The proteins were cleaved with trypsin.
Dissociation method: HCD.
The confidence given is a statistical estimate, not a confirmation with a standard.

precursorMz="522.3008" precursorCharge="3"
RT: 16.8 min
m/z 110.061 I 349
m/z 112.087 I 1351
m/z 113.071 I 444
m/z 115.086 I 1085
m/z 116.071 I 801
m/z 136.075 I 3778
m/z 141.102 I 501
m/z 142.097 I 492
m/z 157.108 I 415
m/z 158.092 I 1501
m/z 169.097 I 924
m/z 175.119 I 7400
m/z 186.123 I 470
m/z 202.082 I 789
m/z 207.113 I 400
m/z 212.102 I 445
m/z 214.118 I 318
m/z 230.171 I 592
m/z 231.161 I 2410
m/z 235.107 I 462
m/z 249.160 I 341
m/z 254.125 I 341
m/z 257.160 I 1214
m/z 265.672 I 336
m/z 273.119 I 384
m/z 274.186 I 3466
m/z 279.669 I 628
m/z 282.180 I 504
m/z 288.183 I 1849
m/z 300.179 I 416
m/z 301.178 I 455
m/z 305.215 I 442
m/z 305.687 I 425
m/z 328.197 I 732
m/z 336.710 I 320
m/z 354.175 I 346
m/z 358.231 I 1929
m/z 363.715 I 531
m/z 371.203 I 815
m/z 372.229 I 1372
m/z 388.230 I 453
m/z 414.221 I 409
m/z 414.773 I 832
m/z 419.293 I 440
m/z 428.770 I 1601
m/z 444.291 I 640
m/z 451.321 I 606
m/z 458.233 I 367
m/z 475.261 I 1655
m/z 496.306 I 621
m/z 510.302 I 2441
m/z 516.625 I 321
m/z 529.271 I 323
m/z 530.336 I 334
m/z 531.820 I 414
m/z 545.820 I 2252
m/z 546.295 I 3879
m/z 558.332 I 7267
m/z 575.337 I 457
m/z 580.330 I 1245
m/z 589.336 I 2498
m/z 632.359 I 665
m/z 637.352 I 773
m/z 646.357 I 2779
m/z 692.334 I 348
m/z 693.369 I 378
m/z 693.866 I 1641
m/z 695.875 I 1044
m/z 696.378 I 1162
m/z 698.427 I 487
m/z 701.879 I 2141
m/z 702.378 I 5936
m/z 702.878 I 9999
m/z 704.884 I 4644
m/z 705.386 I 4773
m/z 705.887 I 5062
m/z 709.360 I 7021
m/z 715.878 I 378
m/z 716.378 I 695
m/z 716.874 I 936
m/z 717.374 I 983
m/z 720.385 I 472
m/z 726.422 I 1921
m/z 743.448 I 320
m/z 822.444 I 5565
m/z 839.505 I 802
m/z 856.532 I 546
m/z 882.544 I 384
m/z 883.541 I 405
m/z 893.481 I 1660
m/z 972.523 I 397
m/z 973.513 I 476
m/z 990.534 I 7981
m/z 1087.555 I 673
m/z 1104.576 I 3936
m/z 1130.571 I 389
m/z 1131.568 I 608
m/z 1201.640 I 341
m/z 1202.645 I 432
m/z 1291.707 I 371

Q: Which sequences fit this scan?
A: [TMTpro]-RNPALYASNVR
ID confidence: 99%

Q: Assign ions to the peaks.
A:
112.087 R-NH3 immonium
136.075 Y immonium
141.102 internal PA-CO
157.108 y1-H2O
158.092 y1-NH3
169.097 internal PA
175.119 y1
186.123 internal NV-CO
202.082 internal SN
207.113 internal YA-CO
212.102 internal NP
214.118 internal NV
231.161 b1 2+
235.107 internal YA
257.160 y2-NH3
273.119 internal ASN
274.186 y2
279.669 b2-NH3 2+
282.180 internal PAL
288.183 b2 2+
305.215 tag ion
328.197 b3-NH3 2+
336.710 b3 2+
363.715 b4-NH3 2+
371.203 y3-NH3
372.229 b4 2+
388.230 y3
428.770 b5 2+
458.233 y4-NH3
475.261 y4
510.302 b6 2+
516.625 parent-NH3 3+
529.271 y5-NH3
545.820 b7 2+
546.295 y5
558.332 b2-NH3
580.330 b8-H2O 2+
589.336 b8 2+
637.352 b9-H2O 2+
646.357 b9 2+
692.334 y6-NH3
709.360 y6
726.422 b4-NH3
743.448 b4
822.444 y7
839.505 b5-NH3
856.532 b5
893.481 y8
972.523 y9-H2O
973.513 y9-NH3
990.534 y9
1087.555 y10-NH3
1104.576 y10
1291.707 b9

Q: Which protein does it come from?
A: Lysophosphatidylcholine acyltransferase 1 (LPCAT1, Q8NF37), residues 285 to 295.